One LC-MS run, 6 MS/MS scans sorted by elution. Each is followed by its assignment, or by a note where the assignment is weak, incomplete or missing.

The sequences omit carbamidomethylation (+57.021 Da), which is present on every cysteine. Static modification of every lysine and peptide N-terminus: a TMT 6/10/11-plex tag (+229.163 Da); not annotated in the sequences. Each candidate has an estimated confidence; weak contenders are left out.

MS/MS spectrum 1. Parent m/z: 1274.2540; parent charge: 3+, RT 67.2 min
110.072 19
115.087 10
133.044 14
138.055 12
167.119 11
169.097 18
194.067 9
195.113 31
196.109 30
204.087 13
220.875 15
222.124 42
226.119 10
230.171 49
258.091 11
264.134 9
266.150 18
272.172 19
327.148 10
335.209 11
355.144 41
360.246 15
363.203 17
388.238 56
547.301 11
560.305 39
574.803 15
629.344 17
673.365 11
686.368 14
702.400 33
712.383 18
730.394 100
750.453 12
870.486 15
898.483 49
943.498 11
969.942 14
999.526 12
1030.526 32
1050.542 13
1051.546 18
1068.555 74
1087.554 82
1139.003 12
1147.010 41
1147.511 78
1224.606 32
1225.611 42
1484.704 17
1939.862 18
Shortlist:
* GTPSGTPATS[+79.9663]PPPAPPCPQDDCVHGSAAQASATAPR, good
Modifications: phosphorylation on S10; Theoretical neutral mass: 3819.7185 Da; Explained intensity: 75%; Protein match: Hamartin (Tsc1, Q9EP53)
Fragment ions: b6 730.39 | y12 1087.55 | y22^2 iso1 1147.51 | b10-98 1068.56 | b2 388.24 | b8 898.48 | whole tag 230.17 | y13 iso1 1225.61 | y22^2 1147.01 | int PPC 355.14 | a6 702.40 | y13 1224.61 | y11 1030.53 | int PP 195.11 | imm H 110.07 | y2 272.17 | b6-18 712.38 | int PA 169.10 | int PPA 266.15 | b5 629.34 | int PPPA 363.20 | a2 360.25 | a8 870.49 | y19^2 969.94 | imm C(cam) 133.04 | b9 999.53 | y7 673.37 | int PC 258.09 | int PP-28 167.12 | y10 943.50 | int PQ 226.12

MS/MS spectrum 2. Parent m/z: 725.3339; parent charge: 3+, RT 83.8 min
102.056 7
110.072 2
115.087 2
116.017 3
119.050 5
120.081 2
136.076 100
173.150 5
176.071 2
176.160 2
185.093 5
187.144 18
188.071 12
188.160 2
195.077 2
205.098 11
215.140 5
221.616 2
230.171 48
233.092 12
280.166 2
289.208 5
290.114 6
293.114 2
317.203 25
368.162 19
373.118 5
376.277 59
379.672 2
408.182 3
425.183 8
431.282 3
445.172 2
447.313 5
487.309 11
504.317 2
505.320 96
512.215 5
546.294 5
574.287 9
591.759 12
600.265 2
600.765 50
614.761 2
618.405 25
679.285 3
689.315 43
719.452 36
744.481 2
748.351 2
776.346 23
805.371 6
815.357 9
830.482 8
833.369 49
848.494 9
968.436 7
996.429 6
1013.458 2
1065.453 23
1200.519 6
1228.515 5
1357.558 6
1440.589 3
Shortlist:
* SPCDSGYS[+79.9663]YETIEK, firm
Modifications: phosphorylation on S8; Theoretical neutral mass: 2172.9692 Da; Explained intensity: 76%; Protein match: Microtubule-associated protein 1B (Map1b, P14873)
Fragment ions: imm Y 136.08 | y2 505.32 | y1 376.28 | b6 833.37 | whole tag 230.17 | b4 689.32 | y4 719.45 | y3 618.41 | b1 317.20 | b5 776.35 | b8-98 1065.45 | int TI-28 187.14 | y2-18 487.31 | b3 574.29 | b6-18 815.36 | y5 848.49 | y5-18 830.48 | a7 968.44 | imm E 102.06 | b7 996.43 | a6 805.37 | b10-98 1357.56 | int PCD 373.12 | a3 546.29 | a1 289.21 | b9-98 1228.52 | int TI 215.14 | a5 748.35 | int YE 293.11

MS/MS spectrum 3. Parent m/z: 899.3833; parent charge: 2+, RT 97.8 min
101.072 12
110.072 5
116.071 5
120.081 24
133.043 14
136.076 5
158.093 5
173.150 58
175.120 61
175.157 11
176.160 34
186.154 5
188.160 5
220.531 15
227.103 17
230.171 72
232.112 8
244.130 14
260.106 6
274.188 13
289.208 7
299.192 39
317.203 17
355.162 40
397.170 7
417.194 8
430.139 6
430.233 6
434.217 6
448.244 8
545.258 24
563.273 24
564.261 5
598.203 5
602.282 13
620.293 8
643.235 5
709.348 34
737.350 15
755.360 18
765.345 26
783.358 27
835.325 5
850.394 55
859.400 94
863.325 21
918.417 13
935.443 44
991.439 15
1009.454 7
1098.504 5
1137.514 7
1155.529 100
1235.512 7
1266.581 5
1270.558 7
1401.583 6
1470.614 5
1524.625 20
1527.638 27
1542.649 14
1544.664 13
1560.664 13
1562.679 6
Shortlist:
* S[+79.9663]MDGYPEQFCVR, firm
Modifications: phosphorylation on S1; Theoretical neutral mass: 1796.7466 Da; Explained intensity: 57%; Protein match: Leucine-rich repeat-containing protein 7 (Lrrc7, Q80TE7)
Fragment ions: y9 1155.53 | whole tag 230.17 | y1 175.12 | precursor-98^2 850.39 | y7 935.44 | int PEQ 355.16 | y5 709.35 | b5-98 765.35 | b3-98 545.26 | imm F 120.08 | b5 863.33 | int PE 227.10 | b7-98 991.44 | imm C(cam) 133.04 | b4-98 602.28 | y2 274.19 | y7-17 918.42 | imm Q 101.07 | y3-17 417.19 | int CV-28 232.11 | b1 397.17 | y9-18 1137.51 | y10 1270.56 | y11 1401.58 | y3 434.22 | int CV 260.11 | b2-98 430.23 | imm Y 136.08 | y8 1098.50 | y4-17 564.26 | b3 643.24 | y1-17 158.09 | a5 835.33 | b9-98 1266.58

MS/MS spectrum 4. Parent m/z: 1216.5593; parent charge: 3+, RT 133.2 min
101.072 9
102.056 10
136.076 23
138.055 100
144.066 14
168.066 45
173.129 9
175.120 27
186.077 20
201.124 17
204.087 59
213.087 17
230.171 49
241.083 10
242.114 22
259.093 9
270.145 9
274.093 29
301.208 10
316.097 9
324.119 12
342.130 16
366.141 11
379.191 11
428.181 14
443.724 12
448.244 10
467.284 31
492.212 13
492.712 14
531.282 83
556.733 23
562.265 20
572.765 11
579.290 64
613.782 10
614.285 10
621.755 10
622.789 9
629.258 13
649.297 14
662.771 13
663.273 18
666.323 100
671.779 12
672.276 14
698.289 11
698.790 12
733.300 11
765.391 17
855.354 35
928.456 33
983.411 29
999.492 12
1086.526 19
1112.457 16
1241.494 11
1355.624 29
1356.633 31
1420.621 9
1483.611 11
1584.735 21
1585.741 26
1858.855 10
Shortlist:
* AM[+15.9949]T[+79.9663]PEQEETASLLSSVTQGM[+15.9949]ESAYVSPSGYR, good
Modifications: oxidation on M2, phosphorylation on T3 and oxidation on M20; Theoretical neutral mass: 3646.6259 Da; Explained intensity: 52%; Protein match: Rab GTPase-binding effector protein 1 (Rabep1, O35551)
Fragment ions: y6 666.32 | b3-98 531.28 | y5 579.29 | whole tag 230.17 | b5 855.35 | y8 928.46 | y13-64 iso1 1356.63 | b6 983.41 | y13-64 1355.62 | y1 175.12 | y15-64 iso1 1585.74 | imm Y 136.08 | int PSG 242.11 | y15-64 1584.74 | y5-17 562.27 | y10 1086.53 | y7 765.39 | b7 1112.46 | y6-17 649.30 | b3 629.26 | y9 999.49 | b8 1241.49 | imm E 102.06 | b1 301.21 | b2 448.24 | imm Q 101.07

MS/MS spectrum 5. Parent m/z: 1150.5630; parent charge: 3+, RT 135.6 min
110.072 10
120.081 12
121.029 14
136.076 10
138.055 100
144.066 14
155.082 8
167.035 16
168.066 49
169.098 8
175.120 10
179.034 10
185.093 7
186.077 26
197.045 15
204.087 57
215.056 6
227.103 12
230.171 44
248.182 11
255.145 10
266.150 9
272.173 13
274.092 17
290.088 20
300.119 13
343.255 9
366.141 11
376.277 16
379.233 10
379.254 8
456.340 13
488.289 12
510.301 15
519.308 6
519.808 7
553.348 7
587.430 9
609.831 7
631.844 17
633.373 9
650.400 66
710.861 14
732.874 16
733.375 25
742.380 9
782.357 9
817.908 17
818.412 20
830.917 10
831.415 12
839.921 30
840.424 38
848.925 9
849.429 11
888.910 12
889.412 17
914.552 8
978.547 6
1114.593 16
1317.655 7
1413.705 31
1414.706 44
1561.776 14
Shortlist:
* KTS[+79.9663]FDQDSDVDIFPSDFTSEPPALPR, fair
* KT[+79.9663]SFDQDSDVDIFPSDFTSEPPALPR, speculative
Protein match: DNA topoisomerase 2-beta (Top2b, Q64511)
Fragment ions under the best match: y6 650.40 | whole tag 230.17 | y13 iso1 1414.71 | b11-98^2 iso1 840.42 | y13 1413.71 | b11-98^2 839.92 | b9-98^2 iso1 733.38 | b7-98^2 631.84 | b11^2 iso1 889.41 | b9-98^2 732.87 | y10 1114.59 | b5-98^2 510.30 | int PSD 300.12 | y2 272.17 | imm F 120.08 | b11^2 888.91 | y1 175.12 | y2-17 255.15 | int PPAL 379.23 | y6-17 633.37 | int PPA 266.15 | b1 587.43 | b3-98^2 379.25 | y5 553.35

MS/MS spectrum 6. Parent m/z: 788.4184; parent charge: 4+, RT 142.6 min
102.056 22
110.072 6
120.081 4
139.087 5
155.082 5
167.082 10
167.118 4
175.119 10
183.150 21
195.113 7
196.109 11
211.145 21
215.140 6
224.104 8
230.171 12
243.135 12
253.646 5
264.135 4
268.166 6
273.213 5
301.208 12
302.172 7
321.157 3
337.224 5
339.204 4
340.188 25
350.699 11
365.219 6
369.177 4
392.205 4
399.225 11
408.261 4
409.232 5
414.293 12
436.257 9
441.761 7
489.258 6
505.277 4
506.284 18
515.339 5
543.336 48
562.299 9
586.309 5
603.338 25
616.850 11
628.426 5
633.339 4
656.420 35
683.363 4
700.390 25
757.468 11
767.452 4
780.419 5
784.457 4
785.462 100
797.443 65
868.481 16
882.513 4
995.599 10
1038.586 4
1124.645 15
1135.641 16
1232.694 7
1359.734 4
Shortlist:
* ALELEPLELEGSLAGS[+79.9663]PPGLAPPPPPHR, fair
* ALELEPLELEGS[+79.9663]LAGSPPGLAPPPPPHR, speculative
Protein match: Proline-rich protein 7 (Prr7, Q3V0I2)
Fragment ions under the best match: b5 785.46 | y7 797.44 | b3 543.34 | b4 656.42 | y5 603.34 | y6 700.39 | int LEP 340.19 | imm E 102.06 | int PL 211.15 | int PL-28 183.15 | y4 506.28 | y8 868.48 | y11 1135.64 | b8 1124.65 | int LE 243.14 | b2 414.29 | whole tag 230.17 | b1 301.21 | y7^2 399.23 | a5 757.47 | y6^2 350.70 | y12^2 616.85 | y1 175.12 | b7 995.60 | int PPGLA 436.26 | y12 1232.69 | y5^2 302.17 | int PP 195.11 | int PGL 268.17 | int PPGL 365.22 | y4-17 489.26 | int LE-28 215.14 | imm H 110.07 | int PG 155.08 | y5-17 586.31 | a4 628.43 | y7-17 780.42 | a3 515.34 | a1 273.21 | y3 409.23 | y4^2 253.65 | y10 1038.59 | int PGLA 339.20 | y3-17 392.21 | b6 882.51 | int PP-28 167.12 | y6-17 683.36 | b5-18 767.45

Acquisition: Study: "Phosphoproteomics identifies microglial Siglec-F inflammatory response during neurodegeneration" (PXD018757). Taxonomy: Mus musculus. Recorded for this sample: method: TMT labelled, phosphopeptide enrichment, LC-MS/MS. Digestion was done with trypsin. How were the ions fragmented? By HCD.